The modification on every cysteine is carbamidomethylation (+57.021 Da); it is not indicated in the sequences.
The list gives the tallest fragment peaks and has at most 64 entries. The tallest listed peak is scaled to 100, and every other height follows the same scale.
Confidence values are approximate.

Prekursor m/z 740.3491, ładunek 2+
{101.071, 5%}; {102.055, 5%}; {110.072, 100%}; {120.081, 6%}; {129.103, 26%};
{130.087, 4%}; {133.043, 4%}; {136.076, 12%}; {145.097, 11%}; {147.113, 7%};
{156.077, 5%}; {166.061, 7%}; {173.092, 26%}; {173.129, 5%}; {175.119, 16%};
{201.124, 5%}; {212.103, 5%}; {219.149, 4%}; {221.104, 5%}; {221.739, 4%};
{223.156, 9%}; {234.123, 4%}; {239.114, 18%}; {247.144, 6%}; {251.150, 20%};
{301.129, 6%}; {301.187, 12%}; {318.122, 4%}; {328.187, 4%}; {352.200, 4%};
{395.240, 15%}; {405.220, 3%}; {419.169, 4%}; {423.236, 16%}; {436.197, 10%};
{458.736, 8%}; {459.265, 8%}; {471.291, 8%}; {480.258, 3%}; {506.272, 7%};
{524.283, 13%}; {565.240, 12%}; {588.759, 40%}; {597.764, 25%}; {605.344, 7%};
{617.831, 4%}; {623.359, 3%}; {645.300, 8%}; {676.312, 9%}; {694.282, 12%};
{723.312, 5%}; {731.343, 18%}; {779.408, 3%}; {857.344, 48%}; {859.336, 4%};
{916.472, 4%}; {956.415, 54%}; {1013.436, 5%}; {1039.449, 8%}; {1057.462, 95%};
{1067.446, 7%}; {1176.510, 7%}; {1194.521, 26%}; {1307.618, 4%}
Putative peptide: TALHTVYEETCR (firm)
Calculated monoisotopic mass: 1478.6824 Da
Precursor error: +0.9 ppm
Intensity explained: 78%
Species: Homo sapiens
Observed mass: 1478.684 Da
Marked peaks: 102.055 = Imm-E | 110.072 = Imm-H | 133.043 = Imm-C(cam) | 136.076 = Imm-Y | 145.097 = a2 | 173.092 = b2 | 173.129 = TV-CO internal | 175.119 = y1 | 201.124 = TV internal | 221.104 = HT-H2O internal | 223.156 = LH-CO internal | 239.114 = HT internal | 251.150 = LH internal | 318.122 = y2-NH3 | 352.200 = LHT internal | 395.240 = a4 | 419.169 = y3-NH3 | 423.236 = b4 | 436.197 = y3 | 506.272 = b5-H2O | 524.283 = b5 | 565.240 = y4 | 588.759 = y9-H2O(2+) | 597.764 = y9(2+) | 605.344 = b6-H2O | 645.300 = y10-H2O(2+) | 694.282 = y5 | 731.343 = parent-H2O(2+) | 857.344 = y6 | 956.415 = y7 | 1039.449 = y8-H2O | 1057.462 = y8 | 1176.510 = y9-H2O | 1194.521 = y9

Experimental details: The material is from Homo sapiens. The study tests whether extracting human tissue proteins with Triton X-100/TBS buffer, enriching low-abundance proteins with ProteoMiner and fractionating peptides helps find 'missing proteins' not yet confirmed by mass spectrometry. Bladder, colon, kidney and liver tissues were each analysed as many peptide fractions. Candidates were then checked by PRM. Recorded for this sample: material: liver tissue; method: LC-MS/MS, Q Exactive HF. Fragmentation mode: HCD.